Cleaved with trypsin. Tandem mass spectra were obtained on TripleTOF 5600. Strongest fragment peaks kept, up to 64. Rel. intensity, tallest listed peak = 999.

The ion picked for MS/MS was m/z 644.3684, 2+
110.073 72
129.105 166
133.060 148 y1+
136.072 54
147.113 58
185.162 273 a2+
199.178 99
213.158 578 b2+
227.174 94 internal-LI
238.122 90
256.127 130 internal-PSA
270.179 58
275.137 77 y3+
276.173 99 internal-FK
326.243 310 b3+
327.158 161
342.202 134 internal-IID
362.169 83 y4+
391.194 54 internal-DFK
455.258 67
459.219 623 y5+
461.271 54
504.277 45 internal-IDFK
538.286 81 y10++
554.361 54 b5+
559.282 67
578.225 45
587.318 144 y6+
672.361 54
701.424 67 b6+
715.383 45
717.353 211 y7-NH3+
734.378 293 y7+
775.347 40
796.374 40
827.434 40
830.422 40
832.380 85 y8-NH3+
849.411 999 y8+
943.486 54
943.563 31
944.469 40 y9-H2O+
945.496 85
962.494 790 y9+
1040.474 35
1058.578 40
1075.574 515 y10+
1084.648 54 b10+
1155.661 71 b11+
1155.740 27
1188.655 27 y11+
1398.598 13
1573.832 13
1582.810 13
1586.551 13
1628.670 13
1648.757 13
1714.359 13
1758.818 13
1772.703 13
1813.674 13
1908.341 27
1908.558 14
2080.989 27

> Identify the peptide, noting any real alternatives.
VLIIDFKPSAAN, probability 0.99